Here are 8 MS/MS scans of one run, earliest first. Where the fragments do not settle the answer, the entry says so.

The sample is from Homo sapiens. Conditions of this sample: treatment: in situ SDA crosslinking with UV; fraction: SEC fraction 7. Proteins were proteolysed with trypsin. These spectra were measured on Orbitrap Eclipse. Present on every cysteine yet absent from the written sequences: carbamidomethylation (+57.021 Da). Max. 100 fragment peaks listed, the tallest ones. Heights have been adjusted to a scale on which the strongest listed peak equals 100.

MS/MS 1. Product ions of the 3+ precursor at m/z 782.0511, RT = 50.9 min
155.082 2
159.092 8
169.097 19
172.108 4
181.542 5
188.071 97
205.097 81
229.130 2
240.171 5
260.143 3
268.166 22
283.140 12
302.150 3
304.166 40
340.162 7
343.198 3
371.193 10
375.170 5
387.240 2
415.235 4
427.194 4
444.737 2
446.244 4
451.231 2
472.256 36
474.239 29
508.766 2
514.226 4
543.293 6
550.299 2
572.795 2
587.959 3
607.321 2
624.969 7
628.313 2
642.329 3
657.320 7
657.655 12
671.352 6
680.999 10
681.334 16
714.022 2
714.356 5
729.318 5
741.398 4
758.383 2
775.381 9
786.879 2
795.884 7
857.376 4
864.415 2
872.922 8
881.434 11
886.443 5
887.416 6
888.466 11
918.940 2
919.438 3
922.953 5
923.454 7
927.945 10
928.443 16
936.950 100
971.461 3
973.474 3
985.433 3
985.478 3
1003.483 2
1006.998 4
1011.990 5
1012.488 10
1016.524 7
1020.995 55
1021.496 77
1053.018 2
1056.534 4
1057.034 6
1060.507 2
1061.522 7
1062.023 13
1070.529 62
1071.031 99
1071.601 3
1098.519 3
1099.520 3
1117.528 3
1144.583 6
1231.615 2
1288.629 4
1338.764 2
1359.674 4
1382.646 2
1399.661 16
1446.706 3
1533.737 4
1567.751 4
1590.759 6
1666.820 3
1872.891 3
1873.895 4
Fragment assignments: -
Ranked matches: no confident match

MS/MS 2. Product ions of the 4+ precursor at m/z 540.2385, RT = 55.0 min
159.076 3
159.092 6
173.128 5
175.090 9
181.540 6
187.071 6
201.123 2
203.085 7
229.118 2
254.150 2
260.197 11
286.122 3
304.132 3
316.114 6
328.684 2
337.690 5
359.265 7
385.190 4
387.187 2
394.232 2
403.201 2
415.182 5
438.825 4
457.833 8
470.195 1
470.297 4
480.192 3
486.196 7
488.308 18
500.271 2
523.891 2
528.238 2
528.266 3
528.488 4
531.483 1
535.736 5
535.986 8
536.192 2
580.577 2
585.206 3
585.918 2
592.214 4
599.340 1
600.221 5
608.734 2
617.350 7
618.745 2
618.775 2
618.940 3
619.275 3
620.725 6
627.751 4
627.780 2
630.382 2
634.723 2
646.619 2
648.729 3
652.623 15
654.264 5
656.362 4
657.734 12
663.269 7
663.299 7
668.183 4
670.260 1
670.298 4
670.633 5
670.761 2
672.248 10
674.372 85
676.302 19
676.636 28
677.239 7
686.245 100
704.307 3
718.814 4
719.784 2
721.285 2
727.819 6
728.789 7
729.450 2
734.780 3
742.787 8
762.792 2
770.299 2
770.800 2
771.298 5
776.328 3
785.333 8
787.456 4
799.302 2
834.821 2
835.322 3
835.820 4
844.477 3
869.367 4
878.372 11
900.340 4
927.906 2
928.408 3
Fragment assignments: y2 260.20, y4-H2O 470.30, y4 488.31, parent-H2O⁴⁺ 535.74, parent-NH3⁴⁺ 535.99, y5-H2O 599.34, y5 617.35, b9²⁺ 620.73, b12-NH3²⁺ 762.79, b12²⁺ 771.30, b13²⁺ 835.82
Ranked matches:
1) HM(+15.99)YEVCQEM(+15.99)GLMEDLLK	favoured, 65%
2) HMYEVCQEM(+15.99)GLM(+15.99)EDLLK	outside chance, 15%
3) HM(+15.99)YEVCQEMGLM(+15.99)EDLLK	outside chance, 10%
The peaks do not settle the modification site.
Protein: Protein ELYS (AHCTF1, Q8WYP5)
Organism: Homo sapiens

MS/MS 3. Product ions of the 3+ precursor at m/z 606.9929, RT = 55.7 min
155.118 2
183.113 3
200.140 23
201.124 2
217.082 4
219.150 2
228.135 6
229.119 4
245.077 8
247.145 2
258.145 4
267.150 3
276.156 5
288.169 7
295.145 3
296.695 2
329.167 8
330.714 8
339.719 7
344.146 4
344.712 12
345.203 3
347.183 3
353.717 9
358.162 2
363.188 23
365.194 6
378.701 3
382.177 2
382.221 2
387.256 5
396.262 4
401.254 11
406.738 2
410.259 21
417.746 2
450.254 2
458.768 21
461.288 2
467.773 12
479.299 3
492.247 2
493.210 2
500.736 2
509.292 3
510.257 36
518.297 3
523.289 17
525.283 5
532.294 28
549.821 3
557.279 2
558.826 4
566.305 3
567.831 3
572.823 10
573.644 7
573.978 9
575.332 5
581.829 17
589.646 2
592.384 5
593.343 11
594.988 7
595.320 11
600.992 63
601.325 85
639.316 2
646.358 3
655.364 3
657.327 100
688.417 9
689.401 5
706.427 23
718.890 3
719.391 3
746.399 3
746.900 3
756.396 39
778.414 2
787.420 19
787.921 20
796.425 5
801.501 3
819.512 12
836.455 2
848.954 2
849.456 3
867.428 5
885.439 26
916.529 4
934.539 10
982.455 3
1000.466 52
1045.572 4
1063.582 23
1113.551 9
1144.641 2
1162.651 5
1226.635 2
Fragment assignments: -
Ranked matches: none found

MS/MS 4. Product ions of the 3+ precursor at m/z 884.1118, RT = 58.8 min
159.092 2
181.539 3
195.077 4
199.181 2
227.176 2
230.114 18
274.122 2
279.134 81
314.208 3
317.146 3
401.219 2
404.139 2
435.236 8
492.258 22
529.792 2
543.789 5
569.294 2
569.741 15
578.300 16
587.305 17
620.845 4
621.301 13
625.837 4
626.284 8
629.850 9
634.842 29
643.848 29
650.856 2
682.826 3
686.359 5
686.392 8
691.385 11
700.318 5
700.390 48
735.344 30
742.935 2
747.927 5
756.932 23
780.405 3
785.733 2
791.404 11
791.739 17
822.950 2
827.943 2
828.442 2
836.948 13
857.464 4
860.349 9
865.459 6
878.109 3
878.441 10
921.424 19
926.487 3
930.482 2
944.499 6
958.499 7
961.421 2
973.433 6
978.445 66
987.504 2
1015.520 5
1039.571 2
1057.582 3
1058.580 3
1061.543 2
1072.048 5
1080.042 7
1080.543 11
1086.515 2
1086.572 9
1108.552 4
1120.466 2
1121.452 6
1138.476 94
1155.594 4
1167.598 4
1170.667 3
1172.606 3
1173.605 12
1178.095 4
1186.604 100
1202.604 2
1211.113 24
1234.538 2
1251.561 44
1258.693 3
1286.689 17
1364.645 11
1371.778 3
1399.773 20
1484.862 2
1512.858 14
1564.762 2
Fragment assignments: -
Ranked matches: no peptide assigned

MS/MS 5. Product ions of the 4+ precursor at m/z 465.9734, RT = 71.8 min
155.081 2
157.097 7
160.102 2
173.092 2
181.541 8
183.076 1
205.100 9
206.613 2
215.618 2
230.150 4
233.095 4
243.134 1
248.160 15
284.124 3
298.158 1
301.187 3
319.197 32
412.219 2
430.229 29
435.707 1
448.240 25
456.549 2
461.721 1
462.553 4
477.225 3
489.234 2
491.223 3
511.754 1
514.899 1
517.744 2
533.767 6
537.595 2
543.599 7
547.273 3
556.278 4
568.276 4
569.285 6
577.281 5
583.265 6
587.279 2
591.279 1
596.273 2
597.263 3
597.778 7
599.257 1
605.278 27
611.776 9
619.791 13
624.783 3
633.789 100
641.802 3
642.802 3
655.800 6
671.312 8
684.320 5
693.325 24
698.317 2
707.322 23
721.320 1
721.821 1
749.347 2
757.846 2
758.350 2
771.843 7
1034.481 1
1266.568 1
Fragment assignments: b2 230.15, y5²⁺ 298.16, b3 301.19, parent-NH3⁴⁺ 461.72, y16³⁺ 587.28, b11-H2O²⁺ 596.27, b11²⁺ 605.28, b12-H2O²⁺ 624.78, b12²⁺ 633.79, b13²⁺ 684.32, y13-H2O²⁺ 698.32, y13²⁺ 707.32, y7-NH3 749.35, y14-H2O²⁺ 771.84, b12 1266.57
Ranked matches:
1) TKAM(+15.99)VACYPGNGTGYVR	uncertain, 55%
2) something else	uncertain, 45%

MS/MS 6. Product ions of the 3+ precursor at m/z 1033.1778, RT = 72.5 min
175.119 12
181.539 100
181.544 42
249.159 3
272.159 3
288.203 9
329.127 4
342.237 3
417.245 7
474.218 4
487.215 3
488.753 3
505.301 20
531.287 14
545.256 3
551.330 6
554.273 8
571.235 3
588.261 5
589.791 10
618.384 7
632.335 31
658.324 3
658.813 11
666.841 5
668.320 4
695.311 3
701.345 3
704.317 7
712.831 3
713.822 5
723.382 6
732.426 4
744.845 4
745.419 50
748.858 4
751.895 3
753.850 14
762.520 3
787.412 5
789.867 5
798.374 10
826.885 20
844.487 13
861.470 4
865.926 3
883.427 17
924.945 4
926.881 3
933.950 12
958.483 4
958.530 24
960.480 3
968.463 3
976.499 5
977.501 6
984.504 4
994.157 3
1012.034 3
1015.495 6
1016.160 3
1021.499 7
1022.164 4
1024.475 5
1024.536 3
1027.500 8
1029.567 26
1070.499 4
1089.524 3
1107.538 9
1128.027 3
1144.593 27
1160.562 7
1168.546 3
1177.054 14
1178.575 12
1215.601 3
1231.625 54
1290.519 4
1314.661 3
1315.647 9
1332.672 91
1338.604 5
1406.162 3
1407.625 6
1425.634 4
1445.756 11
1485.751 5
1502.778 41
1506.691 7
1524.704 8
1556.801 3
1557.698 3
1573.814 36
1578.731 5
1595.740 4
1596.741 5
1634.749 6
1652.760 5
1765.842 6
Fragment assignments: -
Ranked matches: no reliable match

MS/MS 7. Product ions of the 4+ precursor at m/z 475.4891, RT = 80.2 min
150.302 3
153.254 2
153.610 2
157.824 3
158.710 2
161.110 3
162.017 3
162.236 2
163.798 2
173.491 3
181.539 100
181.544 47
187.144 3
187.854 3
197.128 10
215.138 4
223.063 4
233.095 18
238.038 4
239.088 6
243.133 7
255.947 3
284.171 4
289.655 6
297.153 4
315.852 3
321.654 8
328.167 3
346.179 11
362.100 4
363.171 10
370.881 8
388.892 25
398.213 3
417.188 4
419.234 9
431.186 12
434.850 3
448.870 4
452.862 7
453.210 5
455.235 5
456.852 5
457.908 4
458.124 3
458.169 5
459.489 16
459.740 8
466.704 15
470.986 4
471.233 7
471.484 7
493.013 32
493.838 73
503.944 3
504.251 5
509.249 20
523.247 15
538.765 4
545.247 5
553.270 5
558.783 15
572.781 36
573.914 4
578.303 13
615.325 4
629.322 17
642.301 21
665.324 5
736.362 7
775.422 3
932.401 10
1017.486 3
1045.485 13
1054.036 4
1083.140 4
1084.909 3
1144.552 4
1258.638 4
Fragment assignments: b6²⁺ 321.65, parent-H2O⁴⁺ 470.99, parent-NH3⁴⁺ 471.23, parent-NH3⁴⁺ M+1 471.48, b5 545.25, y11²⁺ 572.78, y12²⁺ 629.32, b6 642.30, y11 1144.55
Ranked matches:
1) AESKEPIEEEPTGAGLNK	uncertain, 60%
2) something else	uncertain, 40%

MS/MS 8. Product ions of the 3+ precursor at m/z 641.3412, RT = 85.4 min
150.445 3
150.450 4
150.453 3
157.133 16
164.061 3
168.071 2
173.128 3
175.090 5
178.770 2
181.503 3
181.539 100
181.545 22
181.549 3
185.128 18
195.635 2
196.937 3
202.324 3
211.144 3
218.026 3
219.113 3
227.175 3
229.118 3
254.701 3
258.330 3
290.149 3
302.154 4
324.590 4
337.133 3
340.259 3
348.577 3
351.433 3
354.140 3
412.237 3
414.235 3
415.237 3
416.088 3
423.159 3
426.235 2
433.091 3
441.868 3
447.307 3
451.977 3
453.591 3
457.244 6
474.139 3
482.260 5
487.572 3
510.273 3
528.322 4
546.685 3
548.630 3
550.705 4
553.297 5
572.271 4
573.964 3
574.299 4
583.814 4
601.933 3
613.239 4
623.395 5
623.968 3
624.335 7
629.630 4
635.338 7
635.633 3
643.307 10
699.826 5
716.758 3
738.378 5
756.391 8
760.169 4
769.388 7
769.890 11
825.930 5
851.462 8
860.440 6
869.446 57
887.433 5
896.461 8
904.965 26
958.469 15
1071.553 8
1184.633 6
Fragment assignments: a2 157.13, b2 185.13, internal LI 227.18, internal TDH 354.14, b8²⁺ 426.24, y3 457.24, y4 572.27, b11²⁺ 583.81, parent-H2O³⁺ 635.34, y5 643.31, b7 738.38, y6 756.39, y13²⁺ 769.39, y13²⁺ M+1 769.89, y14²⁺ 825.93, b8 851.46, y15-H2O²⁺ 860.44, y15²⁺ 869.45, y7 887.43, y16²⁺ 904.97, y8 958.47, y9 1071.55, y10 1184.63
Ranked matches:
1) IASITDHLIAMLADYFK	secure, 99%
Protein: Armadillo repeat-containing protein 8 (ARMC8, Q8IUR7)
Organism: Homo sapiens